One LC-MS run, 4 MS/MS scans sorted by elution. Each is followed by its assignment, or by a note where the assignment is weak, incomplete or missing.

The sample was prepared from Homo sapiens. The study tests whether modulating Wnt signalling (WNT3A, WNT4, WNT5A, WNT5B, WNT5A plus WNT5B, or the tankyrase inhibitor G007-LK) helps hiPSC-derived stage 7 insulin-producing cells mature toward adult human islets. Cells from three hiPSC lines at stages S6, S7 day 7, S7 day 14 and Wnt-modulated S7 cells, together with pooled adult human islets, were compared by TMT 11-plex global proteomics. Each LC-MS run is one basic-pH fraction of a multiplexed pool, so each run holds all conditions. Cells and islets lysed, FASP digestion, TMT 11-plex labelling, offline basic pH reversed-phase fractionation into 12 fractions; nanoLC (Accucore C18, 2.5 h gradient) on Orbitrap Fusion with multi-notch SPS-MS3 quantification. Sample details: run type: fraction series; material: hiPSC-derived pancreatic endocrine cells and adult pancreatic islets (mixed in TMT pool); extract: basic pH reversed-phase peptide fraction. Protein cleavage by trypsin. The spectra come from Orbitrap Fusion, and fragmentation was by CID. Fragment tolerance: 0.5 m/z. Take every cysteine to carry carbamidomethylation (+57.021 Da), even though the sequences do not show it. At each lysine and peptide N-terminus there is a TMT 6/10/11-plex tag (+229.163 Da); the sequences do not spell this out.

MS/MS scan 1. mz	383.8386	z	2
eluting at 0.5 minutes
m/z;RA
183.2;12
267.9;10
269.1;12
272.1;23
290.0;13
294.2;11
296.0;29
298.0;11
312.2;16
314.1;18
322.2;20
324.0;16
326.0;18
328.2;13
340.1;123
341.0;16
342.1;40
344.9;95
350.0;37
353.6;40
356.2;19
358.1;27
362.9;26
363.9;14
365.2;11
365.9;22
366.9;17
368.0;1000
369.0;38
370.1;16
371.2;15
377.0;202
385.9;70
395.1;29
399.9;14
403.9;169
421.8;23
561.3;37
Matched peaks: none made
Potential peptides: none found

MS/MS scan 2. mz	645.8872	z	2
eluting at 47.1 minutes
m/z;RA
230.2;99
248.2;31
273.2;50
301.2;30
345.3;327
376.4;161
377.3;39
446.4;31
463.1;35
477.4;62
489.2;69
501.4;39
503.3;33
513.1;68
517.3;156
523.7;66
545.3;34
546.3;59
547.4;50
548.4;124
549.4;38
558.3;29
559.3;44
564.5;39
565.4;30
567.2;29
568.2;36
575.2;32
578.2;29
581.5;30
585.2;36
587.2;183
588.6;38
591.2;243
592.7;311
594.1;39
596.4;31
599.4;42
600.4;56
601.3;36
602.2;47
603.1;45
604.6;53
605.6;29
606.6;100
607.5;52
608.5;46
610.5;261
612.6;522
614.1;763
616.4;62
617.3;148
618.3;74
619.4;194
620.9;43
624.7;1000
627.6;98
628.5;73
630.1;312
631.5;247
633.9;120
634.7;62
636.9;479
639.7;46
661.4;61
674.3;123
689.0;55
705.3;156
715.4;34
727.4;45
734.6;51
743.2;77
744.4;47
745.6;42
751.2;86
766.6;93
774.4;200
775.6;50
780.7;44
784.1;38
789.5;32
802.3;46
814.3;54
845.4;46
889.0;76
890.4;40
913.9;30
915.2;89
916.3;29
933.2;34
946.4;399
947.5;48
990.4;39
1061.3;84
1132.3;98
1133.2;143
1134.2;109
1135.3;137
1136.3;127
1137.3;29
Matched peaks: 376.4 is y1 +K; 477.4 is y2 +T; 548.4 is y3 +A; 661.4 is y4 +I; 774.4 is y5 +L; 946.4 is y7 +GD; 345.3 is b1 +D; 517.3 is b3 +GD; 630.1 is b4 +L; 814.3 is b6 +IA; 489.2 is a3; 636.9 is parent-H2O²⁺; 377.3 is y1 M+1; 549.4 is y3 M+1; 947.5 is y7 M+1
Potential peptides:
* DGDLIATK - medium

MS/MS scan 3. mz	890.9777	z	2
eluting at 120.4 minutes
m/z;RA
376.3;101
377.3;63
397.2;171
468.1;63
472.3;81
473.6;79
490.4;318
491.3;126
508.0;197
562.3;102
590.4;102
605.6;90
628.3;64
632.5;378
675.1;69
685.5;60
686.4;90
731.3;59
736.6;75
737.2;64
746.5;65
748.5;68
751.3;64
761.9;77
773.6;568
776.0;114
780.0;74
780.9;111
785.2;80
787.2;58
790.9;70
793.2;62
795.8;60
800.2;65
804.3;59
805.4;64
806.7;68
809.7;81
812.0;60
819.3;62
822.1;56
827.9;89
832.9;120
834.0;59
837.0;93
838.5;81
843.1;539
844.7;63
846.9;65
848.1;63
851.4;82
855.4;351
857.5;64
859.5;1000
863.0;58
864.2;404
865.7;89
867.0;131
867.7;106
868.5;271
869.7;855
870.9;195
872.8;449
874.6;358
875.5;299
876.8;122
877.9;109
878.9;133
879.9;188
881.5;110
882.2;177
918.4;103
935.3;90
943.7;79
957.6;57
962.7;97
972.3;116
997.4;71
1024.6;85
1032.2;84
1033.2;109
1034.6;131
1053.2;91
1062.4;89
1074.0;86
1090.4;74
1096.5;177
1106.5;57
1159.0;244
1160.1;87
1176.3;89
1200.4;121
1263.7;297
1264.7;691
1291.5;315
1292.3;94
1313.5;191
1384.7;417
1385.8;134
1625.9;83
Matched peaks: none made
Potential peptides: no confident match

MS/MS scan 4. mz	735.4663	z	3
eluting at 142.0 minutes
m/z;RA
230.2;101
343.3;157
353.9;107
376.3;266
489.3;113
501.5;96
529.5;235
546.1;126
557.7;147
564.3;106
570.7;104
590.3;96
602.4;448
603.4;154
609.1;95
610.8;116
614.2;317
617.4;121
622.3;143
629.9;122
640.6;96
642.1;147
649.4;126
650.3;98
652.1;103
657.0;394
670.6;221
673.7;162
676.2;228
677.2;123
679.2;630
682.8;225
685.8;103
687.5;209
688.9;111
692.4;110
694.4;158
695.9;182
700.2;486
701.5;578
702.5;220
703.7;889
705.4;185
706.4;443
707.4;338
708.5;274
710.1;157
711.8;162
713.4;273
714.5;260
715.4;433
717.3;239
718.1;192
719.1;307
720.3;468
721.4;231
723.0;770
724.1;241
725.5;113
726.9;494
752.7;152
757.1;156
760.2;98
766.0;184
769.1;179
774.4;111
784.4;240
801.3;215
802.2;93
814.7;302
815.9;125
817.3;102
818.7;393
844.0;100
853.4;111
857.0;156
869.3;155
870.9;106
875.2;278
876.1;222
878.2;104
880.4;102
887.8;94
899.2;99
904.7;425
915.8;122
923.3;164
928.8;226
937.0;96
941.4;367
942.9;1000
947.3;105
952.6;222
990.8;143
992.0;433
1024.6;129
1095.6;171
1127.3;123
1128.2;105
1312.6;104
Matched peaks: none made
Potential peptides: unknown